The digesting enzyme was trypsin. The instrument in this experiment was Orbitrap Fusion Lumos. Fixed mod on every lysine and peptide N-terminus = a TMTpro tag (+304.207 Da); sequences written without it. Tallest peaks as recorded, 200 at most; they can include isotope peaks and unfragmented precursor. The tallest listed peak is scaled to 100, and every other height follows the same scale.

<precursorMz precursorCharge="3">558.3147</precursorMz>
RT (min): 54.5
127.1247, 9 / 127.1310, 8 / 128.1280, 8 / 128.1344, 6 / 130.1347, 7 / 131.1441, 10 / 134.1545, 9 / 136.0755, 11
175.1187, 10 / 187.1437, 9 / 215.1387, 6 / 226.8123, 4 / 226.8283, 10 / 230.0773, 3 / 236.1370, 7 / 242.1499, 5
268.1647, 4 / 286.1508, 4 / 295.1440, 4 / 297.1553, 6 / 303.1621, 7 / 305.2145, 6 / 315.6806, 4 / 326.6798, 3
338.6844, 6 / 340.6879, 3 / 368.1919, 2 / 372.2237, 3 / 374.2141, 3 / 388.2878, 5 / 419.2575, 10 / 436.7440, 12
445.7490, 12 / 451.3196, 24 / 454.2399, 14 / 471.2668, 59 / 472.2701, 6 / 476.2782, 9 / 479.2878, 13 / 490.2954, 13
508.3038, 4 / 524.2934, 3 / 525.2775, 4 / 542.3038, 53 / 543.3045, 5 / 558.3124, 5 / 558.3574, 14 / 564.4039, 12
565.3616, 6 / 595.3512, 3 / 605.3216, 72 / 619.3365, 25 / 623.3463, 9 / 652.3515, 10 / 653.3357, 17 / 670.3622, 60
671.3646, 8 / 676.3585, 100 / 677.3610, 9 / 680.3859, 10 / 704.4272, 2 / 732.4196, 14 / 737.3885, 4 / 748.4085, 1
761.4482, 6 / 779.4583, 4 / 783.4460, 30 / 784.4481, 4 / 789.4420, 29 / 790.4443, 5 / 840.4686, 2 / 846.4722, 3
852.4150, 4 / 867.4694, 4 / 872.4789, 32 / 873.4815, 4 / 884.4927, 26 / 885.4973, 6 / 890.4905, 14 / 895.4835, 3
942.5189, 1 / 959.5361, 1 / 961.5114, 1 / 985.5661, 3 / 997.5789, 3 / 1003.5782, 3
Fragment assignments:
175.1187,y1
374.2141,y3
471.2668,y4
236.1370,y4^2+
542.3038,y5
670.3622,y6
783.4460,y7
884.4927,y8
997.5789,y9
419.2575,b1
490.2954,b2
605.3216,b3
676.3585,b4
789.4420,b5
890.4905,b6
1003.5782,b7
286.1508,y2-17
454.2399,y4-17
525.2775,y5-17
653.3357,y6-17
867.4694,y8-17
872.4789,b6-18
985.5661,b7-18
761.4482,a5
558.3124,precursor^3+
187.1437,internal LT-28
215.1387,internal LT
242.1499,internal LQ
297.1553,internal QAP
368.1919,internal QAPA
305.2145,whole tag
127.1247,reporter
127.1310,reporter
128.1280,reporter
128.1344,reporter
130.1347,reporter
131.1441,reporter
134.1545,reporter
472.2701,y4 isotope
543.3045,y5 isotope
671.3646,y6 isotope
677.3610,b4 isotope
784.4481,y7 isotope
790.4443,b5 isotope
873.4815,b6-18 isotope
885.4973,y8 isotope
Ranked matches:
* NADALTLQAPAQR (prob. 99%)
Elemental formula: C65[13C]7H122N20[15N]2O23 | Calculated monoisotopic mass: 1671.9229 Da | Precursor error: -0.4 ppm | Intensity explained: 72% | Cleavages seen: 11 of 12 | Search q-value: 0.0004 | Neutral mass: 1671.922 Da
Looks chimeric with: GGGFGGDQELK (3+), giving y1 451.3196, b3 476.2782, y2 564.4039, b4 623.3463, b6 737.3885, b7 852.4150